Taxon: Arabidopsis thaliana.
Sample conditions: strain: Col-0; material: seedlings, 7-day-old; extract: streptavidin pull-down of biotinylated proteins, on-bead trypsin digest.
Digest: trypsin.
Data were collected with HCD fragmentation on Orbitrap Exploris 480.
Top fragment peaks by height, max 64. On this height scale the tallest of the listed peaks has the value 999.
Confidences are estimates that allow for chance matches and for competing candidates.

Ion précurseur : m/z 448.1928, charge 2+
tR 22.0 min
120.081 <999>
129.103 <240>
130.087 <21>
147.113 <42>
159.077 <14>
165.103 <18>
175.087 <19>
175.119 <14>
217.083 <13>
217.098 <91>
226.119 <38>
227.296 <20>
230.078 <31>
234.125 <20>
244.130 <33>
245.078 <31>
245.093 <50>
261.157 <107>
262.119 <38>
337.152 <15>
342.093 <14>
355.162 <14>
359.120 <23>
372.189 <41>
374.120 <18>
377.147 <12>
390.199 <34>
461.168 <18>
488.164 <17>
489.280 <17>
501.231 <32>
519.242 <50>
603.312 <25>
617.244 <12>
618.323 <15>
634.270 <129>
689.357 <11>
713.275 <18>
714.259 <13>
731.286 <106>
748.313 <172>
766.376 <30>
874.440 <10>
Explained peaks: y1 +K at 147.11; y2 +N at 261.16; y3 +E at 390.20; y4 +E at 519.24; y5 +D at 634.27; y6 +N at 748.31; b2 +FN at 262.12; b3 +D at 377.15; y1-H2O at 129.10; y1-NH3 at 130.09; y2-NH3 at 244.13; y3-H2O at 372.19; y4-H2O at 501.23; y5-NH3 at 617.24; y6-NH3 at 731.29; b2-NH3 at 245.09; a2 at 234.13; int(DE-CO) at 217.08; int(ND) at 230.08; int(DE) at 245.08; int(NDE) at 359.12; int(DEE) at 374.12; int(NDEE) at 488.16; F immonium at 120.08
Leading candidate: FNDEENK [near certain]
Mods: none
Chemical formula: C37H54N10O16
Calculated monoisotopic mass: 894.3719 Da
Mass error: -1.0 ppm
Backbone bonds with an ion: 6 of 6
Species: Arabidopsis thaliana
Neutral mass: 894.371 Da
Order not shown by the fragments: none